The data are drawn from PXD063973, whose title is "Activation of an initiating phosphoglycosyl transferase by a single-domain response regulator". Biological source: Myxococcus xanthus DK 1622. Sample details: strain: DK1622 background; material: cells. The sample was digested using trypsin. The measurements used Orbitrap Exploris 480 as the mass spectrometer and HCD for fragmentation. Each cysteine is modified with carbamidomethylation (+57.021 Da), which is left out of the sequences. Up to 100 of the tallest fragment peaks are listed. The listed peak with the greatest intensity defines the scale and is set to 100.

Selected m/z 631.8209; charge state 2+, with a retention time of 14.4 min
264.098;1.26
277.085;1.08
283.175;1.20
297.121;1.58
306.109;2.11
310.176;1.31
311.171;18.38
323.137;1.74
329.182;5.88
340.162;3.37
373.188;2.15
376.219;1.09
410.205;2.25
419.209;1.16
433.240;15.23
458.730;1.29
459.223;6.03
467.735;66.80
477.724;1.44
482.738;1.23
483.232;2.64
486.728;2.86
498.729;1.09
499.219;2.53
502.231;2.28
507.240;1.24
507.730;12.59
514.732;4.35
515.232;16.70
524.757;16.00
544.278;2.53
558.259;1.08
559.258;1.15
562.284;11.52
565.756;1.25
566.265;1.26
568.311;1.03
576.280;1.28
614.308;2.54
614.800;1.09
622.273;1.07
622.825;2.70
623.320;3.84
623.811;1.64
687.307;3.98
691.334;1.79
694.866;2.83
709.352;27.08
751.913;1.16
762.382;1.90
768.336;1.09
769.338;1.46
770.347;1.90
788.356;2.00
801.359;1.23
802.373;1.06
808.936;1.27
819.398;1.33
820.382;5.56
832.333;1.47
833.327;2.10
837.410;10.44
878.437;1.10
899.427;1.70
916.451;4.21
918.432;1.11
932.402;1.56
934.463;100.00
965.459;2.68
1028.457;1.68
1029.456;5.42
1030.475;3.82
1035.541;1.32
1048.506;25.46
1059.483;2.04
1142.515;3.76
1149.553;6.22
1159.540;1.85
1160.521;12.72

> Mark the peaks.
934.463: y8 | 467.735: y8 2+ | 709.352: y6 | 1048.506: y9 | 311.171: b3-H2O | 524.757: y9 2+ | 433.240: y4 | 562.284: y5 | 837.410: y7 | 1149.553: y10 | 459.223: y8-NH3 2+ | 329.182: b3 | 820.382: y7-NH3 | 916.451: y8-H2O | 687.307: internal PQFEGQ | 340.162: internal NPQ | 544.278: y5-H2O | 502.231: internal PQFE | 410.205: y7-H2O 2+ | 373.188: internal PQF | 691.334: y6-H2O | 819.398: y7-H2O | 458.730: y8-H2O 2+ | 419.209: y7 2+ | 376.219: y3

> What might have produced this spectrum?
LTNPQFEGQTK
How sure: very strong

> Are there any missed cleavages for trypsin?
No, none.